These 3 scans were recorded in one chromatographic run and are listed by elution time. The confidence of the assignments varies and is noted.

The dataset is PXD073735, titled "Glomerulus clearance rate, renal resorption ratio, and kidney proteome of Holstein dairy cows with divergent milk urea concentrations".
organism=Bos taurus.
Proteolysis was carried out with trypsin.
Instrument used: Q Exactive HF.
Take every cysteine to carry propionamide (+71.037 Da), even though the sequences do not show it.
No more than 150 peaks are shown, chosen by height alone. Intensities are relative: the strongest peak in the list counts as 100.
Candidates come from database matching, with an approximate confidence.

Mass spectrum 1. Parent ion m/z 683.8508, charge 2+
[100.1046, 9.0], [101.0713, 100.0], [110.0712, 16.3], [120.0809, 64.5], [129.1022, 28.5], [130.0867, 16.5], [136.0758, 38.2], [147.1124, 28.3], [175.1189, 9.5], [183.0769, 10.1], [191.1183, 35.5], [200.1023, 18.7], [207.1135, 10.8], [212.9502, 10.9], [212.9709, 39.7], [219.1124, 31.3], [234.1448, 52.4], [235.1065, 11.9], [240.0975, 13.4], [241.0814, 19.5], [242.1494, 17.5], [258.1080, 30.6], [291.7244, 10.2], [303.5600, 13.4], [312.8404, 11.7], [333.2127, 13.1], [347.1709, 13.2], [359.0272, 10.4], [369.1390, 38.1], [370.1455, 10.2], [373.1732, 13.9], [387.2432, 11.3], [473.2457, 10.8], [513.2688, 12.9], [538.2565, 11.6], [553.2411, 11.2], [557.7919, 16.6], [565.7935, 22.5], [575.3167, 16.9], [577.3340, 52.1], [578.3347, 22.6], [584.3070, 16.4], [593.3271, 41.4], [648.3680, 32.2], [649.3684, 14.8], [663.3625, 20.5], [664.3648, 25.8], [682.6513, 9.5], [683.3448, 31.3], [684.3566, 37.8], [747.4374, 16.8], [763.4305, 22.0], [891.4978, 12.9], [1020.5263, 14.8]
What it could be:
#1 FAQEQVAP(ox)FVSK - 70%
Interpreted peaks: imm Q at 101.0713, imm F at 120.0809, y1-H2O at 129.1022, y1-NH3 at 130.0867, y1 at 147.1124, a2 at 191.1183, b2 at 219.1124, y2 at 234.1448, y3 at 333.2127, b3 at 347.1709, y10-H2O^2 at 565.7935, y5-H2O at 575.3167, y5 at 593.3271, y6 at 664.3648, y7 at 763.4305, y8 at 891.4978, y9 at 1020.5263

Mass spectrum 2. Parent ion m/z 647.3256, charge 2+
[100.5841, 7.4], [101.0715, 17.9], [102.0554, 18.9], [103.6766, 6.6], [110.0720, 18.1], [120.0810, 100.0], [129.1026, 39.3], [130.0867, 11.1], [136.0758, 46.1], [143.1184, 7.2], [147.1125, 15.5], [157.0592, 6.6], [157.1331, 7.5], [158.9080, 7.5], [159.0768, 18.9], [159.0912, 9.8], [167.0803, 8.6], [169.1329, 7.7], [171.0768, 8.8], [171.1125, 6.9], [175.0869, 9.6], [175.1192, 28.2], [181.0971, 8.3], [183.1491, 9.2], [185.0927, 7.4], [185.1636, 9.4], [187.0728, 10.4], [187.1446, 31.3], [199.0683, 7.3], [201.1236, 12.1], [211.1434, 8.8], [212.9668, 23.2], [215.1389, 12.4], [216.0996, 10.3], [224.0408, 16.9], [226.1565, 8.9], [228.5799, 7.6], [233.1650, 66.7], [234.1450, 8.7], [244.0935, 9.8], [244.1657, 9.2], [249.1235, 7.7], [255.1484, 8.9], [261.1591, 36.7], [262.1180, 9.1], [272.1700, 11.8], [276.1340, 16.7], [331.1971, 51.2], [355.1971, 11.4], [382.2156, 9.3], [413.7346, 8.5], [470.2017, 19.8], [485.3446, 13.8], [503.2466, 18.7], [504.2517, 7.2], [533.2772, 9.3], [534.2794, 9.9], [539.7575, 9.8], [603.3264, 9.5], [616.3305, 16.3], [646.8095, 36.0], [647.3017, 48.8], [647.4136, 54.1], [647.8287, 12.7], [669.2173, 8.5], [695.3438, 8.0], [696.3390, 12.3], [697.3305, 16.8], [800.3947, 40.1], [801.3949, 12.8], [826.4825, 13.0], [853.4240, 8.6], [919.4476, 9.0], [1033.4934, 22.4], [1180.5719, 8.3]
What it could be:
#1 IFNTW(ox)LGDPSK - 75%
Interpreted peaks: imm F at 120.0810, y1-H2O at 129.1026, y1-NH3 at 130.0867, y1 at 147.1125, imm W at 159.0912, a2 at 233.1650, y2 at 234.1450, b2 at 261.1591, y3 at 331.1971, y5 at 503.2466, y5 13C at 504.2517, y6 at 616.3305, y7-H2O at 800.3947, y7-H2O 13C at 801.3949, y8 at 919.4476, y9 at 1033.4934, y10 at 1180.5719

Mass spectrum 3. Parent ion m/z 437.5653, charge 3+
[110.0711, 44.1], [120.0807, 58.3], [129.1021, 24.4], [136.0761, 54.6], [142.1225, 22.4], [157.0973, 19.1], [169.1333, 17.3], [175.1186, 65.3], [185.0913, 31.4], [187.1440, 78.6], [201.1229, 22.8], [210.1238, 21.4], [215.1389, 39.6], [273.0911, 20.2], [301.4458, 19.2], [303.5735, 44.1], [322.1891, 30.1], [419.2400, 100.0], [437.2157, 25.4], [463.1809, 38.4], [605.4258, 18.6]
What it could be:
#1 LTPSYDLTPFR with an M+1 precursor - 60%
Interpreted peaks: imm F at 120.0807, imm Y at 136.0761, int(PS-CO) at 157.0973, y1 at 175.1186, int(PS) at 185.0913, a2 at 187.1440, y3^2 at 210.1238, b2 at 215.1389, y2 at 322.1891, y3 at 419.2400, int(PSYD) at 463.1809